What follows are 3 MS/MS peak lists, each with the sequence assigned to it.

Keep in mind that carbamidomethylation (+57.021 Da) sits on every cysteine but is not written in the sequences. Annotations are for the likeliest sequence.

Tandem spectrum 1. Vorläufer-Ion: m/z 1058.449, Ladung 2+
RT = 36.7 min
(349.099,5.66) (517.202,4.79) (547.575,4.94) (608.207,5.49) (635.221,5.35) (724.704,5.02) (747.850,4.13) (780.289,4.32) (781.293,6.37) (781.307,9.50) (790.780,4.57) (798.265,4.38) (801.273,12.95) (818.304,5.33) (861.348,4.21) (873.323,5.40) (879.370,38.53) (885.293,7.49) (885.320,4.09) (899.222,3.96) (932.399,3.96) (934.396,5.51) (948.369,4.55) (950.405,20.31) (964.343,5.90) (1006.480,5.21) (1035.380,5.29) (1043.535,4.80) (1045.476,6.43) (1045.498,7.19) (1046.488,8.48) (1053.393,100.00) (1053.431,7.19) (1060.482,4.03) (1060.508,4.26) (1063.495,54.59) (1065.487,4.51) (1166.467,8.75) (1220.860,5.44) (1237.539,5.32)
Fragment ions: y10 (1053.393); b12 (1063.495); b10 (879.370); b11 (950.405); y11 (1166.467); b12-H2O isotope (1046.488); b12-H2O (1045.498); y5-H2O (608.207); y12 (1237.539); y10-H2O (1035.380); y7 (798.265); b9 (780.289); b10-H2O (861.348); y8 (885.320); b11-H2O (932.399)
Possible identities:
- GGASGYDTAVALPASGDDEEYA	0.90
Calculated mass: 2114.8916 Da
Observed mass: 2114.883 Da
Cleavage: one end was not made by the enzyme

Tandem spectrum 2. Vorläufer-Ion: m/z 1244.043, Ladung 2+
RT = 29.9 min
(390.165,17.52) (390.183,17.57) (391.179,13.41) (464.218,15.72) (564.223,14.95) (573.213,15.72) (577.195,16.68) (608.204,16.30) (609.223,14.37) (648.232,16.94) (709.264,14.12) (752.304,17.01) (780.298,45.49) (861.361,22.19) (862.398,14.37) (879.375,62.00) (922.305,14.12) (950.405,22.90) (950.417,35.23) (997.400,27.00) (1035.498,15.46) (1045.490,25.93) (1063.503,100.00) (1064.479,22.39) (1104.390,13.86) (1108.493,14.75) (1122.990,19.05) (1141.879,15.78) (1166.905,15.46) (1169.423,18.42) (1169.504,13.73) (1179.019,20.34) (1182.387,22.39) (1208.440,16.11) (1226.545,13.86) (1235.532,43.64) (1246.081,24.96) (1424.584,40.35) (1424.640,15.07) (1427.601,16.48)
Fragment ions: b12 (1063.503); b10 (879.375); b9 (780.298); prec-NH3(2+) (1235.532); y12 (1424.584); b11 (950.417); y7 (997.400); b12-H2O (1045.490); b10-H2O (861.361); y9 (1169.423); y2 (390.183); a9 (752.304); b7 (608.204); a12 (1035.498); b8 (709.264)
Possible identities:
- GGASGYDTAVALPASGDDEEYAK[GG]E	0.90
Calculated mass: 2486.0721 Da
Observed mass: 2486.071 Da
Cleavage: one end was not made by the enzyme

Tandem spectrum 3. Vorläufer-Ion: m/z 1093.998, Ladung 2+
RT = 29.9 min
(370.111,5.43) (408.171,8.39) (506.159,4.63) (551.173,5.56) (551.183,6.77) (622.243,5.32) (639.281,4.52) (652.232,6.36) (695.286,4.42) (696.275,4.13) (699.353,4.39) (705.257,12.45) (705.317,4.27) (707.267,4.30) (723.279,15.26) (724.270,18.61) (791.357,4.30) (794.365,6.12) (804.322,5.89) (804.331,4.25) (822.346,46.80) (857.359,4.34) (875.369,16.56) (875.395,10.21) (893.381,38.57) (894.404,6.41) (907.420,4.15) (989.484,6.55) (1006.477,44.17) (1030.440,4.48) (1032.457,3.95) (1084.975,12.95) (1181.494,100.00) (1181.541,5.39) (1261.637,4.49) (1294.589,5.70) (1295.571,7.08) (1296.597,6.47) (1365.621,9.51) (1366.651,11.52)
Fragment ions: y11 (1181.494); b9 (822.346); b11 (1006.477); b10 (893.381); b8 (723.279); prec-H2O(2+) (1084.975); b8-H2O (705.257); b10-H2O (875.395); y13 (1365.621); y12 isotope (1295.571); b6 (551.183); b7 (652.232); a9 (794.365); y12 (1294.589); y5-NH3 (622.243); y5 (639.281); b14 (1261.637); a8 (695.286); b9-H2O (804.331)
Possible identities:
- GASGYDTAVALPASGDDEEYAK	0.90
Calculated mass: 2185.9651 Da
Observed mass: 2185.981 Da
Cleavage: one end was not made by the enzyme

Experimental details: The sample analysed here came from Euglena gracilis. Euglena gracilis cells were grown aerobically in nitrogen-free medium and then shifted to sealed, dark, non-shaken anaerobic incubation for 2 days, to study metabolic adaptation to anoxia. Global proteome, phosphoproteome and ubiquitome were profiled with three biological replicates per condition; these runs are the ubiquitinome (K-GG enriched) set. Guanidine lysis, reduction/alkylation, methanol/chloroform precipitation, Trypsin/Lys-C digestion; K-epsilon-GG peptide immunoaffinity enrichment; nanoElute 2 LC with timsTOF HT, 60 min DDA, FragPipe search. Experimental condition: strain: NIES-48; material: cells; treatment: anaerobic (sealed, dark, no shaking, 2 days); medium: nitrogen-free modified Cramer-Myers medium pH 3.5; extract: K-epsilon-GG ubiquitin remnant peptide enrichment; method: timsTOF HT, 60 min gradient, DDA. Digestion: trypsin.